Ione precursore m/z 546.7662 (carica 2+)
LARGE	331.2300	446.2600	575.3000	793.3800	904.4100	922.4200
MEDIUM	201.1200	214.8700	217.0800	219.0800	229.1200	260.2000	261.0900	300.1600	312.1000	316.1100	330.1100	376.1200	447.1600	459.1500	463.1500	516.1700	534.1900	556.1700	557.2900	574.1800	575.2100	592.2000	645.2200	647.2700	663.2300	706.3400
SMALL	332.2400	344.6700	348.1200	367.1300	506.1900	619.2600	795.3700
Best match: AVESMEDALK
Confidence: 99%
Competing matches: none close
Mods: none
Chemical formula: C45H77N11O18S
Precursor mass error: +0.9 ppm
Intensity explained: 73%
Bond coverage: 7 of 9
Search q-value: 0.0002
Protein match: Carbamoyl-phosphate synthase [ammonia], mitochondrial (Cps1, P07756)
Residues: 566-575
Taxon: Rattus norvegicus
Precursor neutral mass: 1091.518 Da
Specificity: one end was not made by the enzyme
Stretches of unproven order: A1-V2, L9-K10
Peak annotations: 922.4200 is y8 | 793.3800 is y7 | 446.2600 is y4 | 904.4100 is y8-H2O | 331.2300 is y3 | 575.3000 is y5 | 706.3400 is y6 | 330.1100 is internal-ESM-H2O | 260.2000 is y2 | 376.1200 is internal-MED | 300.1600 is b3 | 261.0900 is internal-ME | 229.1200 is internal-VE | 557.2900 is y5-H2O | 217.0800 is internal-ES | 463.1500 is internal-SMED | 219.0800 is internal-SM | 647.2700 is b6 | 348.1200 is internal-ESM | 344.6700 is y6-H2O++

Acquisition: The sample derives from Rattus norvegicus. The digesting enzyme was trypsin. Measured on Q Exactive HF-X.